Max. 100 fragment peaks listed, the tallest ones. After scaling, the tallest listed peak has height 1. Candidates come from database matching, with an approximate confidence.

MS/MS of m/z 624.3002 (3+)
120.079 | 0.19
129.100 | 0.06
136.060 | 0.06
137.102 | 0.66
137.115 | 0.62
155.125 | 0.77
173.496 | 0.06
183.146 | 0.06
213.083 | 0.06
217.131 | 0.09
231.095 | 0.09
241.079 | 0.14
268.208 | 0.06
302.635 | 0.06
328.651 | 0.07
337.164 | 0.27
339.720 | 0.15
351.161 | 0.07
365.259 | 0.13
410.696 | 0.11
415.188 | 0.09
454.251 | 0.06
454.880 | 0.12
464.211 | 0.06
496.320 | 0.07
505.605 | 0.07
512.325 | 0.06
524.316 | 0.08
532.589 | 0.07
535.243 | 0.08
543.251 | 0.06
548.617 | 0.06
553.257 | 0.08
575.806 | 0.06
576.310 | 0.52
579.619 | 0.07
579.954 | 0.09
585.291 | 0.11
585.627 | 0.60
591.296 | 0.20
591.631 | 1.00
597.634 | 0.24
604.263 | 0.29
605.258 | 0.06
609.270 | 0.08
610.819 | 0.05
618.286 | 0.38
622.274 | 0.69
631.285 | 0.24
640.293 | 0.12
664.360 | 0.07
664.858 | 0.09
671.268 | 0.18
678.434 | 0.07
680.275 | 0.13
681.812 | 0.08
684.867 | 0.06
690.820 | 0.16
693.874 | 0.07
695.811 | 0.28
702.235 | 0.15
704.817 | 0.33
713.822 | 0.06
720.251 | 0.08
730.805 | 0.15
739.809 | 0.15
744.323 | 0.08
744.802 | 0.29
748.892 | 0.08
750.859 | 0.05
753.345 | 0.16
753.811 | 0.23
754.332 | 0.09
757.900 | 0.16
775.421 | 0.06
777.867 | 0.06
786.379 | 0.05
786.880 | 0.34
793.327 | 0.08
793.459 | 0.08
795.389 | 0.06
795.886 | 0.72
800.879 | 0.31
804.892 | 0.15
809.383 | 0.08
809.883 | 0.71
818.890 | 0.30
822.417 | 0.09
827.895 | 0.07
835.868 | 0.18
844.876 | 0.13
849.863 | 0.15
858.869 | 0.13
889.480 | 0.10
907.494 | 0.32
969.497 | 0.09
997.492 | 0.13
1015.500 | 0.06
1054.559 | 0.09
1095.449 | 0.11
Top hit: EEQR(+10.01)S(+79.97)PFNDR(+10.01)FPLK(+8.01)
Probability: 99%
Alternative assignments: n/a
Chemical formula: C60[13C]18H120N13[15N]10O27P | Calculated monoisotopic mass: 1869.8769 Da | Mass error: +1.0 ppm | Bond coverage: 10 of 13 | Observed mass: 1869.879 Da
Fragment assignments: 120.079 = F immonium, 137.115 = y1-H2O, 155.125 = y1, 231.095 = a2, 241.079 = b2-H2O, 268.208 = y2, 339.720 = y5++, 365.259 = y3, 454.251 = y7++, 512.325 = y4, 524.316 = internal R(+10.01)FPL, 535.243 = b4-H2O, 543.251 = internal FNDR(+10.01), 553.257 = b4, 576.310 = y9++, 591.631 = p-H3PO4+++, 610.819 = y10-H3PO4++, 618.286 = p-H2O+++, 622.274 = b5-H3PO4, 631.285 = b10-H3PO4++, 640.293 = internal PFNDR(+10.01), 671.268 = b10-H2O++, 678.434 = y5, 680.275 = b10++, 693.874 = y11-H3PO4++, 702.235 = b5-H2O, 704.817 = b11-H3PO4++, 720.251 = b5, 744.802 = b11-H2O++, 753.345 = b12-H3PO4++, 753.811 = b11++, 757.900 = y12-H3PO4++, 793.327 = b12-H2O++, 793.459 = y6, 809.883 = b13-H3PO4++, 822.417 = y13-H3PO4++, 849.863 = b13-H2O++, 858.869 = b13++, 889.480 = y7-H2O, 907.494 = y7, 1054.559 = y8, 1095.449 = b9-H3PO4

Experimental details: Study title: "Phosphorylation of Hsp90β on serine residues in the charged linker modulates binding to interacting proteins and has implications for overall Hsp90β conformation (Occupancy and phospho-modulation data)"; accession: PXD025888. The sample comes from Homo sapiens. Data acquired on Orbitrap Fusion.